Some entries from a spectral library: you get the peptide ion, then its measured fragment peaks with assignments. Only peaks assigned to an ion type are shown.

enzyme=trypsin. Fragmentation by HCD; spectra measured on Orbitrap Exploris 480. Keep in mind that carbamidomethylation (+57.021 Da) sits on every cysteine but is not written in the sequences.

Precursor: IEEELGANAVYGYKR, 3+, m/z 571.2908
peak 102.055 / 20 = immonium E, peak 136.076 / 26 = immonium Y, peak 143.118 / 15 = int(LG-CO)
peak 171.112 / 17 = int(LG), peak 175.118 / 25 = y1, peak 215.139 / 100 = a2
peak 241.082 / 22 = int(EE-H2O), peak 243.133 / 79 = b2, peak 259.092 / 36 = int(EE)
peak 372.178 / 16 = b3, peak 523.296 / 43 = y4, peak 549.788 / 32 = y10²⁺
peak 550.284 / 42 = y10²⁺ 13C, peak 606.328 / 21 = y11²⁺, peak 606.826 / 30 = y11²⁺ 13C
peak 686.361 / 90 = y5, peak 735.372 / 21 = y13²⁺, peak 735.868 / 24 = y13²⁺ 13C
peak 785.427 / 48 = y6, peak 856.466 / 40 = y7, peak 970.512 / 22 = y8
peak 1098.573 / 31 = y10
Probability correct: 99%

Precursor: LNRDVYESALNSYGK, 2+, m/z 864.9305
peak 129.102 / 75 = y1-H2O, peak 136.076 / 47 = immonium Y, peak 147.112 / 60 = y1
peak 204.134 / 100 = y2, peak 367.196 / 46 = y3, peak 454.230 / 46 = y4
peak 568.275 / 33 = y5, peak 890.440 / 37 = b7, peak 1048.502 / 43 = b9
peak 1161.589 / 53 = b10, peak 1275.633 / 36 = b11, peak 1362.666 / 29 = b12
peak 1525.722 / 37 = b13
Probability correct: 99%